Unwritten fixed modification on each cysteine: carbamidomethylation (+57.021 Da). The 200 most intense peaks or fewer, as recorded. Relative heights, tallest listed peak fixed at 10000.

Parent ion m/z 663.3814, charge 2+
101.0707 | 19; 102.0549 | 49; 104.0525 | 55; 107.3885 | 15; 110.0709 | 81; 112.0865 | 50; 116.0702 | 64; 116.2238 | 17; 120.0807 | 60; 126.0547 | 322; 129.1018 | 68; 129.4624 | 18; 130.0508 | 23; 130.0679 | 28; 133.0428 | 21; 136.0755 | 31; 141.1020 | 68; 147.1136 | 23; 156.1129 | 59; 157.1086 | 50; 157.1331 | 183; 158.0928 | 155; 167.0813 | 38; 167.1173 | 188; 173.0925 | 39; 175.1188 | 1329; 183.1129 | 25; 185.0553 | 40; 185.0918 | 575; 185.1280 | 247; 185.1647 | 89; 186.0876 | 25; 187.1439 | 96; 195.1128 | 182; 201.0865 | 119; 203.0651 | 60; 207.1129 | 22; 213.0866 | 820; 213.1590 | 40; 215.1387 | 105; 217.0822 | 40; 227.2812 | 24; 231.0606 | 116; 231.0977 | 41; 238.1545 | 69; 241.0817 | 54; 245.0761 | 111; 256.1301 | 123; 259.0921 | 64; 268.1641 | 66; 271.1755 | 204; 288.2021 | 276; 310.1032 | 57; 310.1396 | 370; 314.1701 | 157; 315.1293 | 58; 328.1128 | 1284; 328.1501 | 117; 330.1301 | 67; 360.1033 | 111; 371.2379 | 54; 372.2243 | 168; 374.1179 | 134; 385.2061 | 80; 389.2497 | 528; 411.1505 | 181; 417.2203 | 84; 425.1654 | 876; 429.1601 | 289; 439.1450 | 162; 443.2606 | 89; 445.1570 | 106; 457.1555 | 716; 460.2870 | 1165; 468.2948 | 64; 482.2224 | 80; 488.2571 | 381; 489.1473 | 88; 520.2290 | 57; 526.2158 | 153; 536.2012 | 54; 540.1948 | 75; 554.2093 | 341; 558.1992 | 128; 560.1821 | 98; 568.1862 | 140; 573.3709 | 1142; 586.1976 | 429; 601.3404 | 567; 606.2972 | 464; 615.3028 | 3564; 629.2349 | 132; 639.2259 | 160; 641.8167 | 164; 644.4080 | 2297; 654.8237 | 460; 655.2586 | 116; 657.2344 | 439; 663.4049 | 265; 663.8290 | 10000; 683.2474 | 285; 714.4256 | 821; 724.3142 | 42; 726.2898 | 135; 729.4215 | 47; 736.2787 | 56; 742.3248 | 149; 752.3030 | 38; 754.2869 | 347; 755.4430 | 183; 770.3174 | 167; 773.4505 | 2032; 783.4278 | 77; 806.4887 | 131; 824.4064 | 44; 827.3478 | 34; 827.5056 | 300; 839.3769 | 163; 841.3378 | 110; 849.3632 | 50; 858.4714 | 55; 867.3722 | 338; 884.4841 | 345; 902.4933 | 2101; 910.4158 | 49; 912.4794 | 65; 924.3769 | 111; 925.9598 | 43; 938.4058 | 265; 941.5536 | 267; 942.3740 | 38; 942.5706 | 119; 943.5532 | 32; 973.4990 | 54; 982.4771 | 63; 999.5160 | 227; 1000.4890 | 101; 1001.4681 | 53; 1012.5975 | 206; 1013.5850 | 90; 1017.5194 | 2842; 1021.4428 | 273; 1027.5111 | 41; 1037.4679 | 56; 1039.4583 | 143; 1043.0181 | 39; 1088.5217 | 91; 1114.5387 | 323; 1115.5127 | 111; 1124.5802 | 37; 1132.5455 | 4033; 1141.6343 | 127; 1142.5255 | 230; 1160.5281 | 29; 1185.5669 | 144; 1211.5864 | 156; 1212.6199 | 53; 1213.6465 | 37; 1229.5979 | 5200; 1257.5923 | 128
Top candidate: LAEANLLLAQNR
Reliability: 90%
Modifications: none | Formula: C57H100N18O18 | Calculated monoisotopic mass: 1324.7463 Da | Precursor mass error: +1.5 ppm | Bonds covered: 9 of 11 | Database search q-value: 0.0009 | Precursor neutral mass: 1324.748 Da
Assignments:
y(1)	175.1188
y(3)	417.2203
y(4)	488.2571
y(5)	601.3404
y(6)	714.4256
y(7)	827.5056
y(8)	941.5536
y(9)	1012.5975
y(10)	1141.6343
b(2)	185.1280
b(3)	314.1701
b(4)	385.2061
y(1)-H2O	157.1086
y(1)-NH3	158.0928
b(2)-H2O	167.1173
b(5)-NH3	482.2224
a(2)	157.1331
immonium Q	101.0707
immonium E	102.0549
immonium R-NH3	112.0865

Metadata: The proteins had been digested by trypsin. The experiment used Orbitrap Fusion Lumos as its mass spectrometer.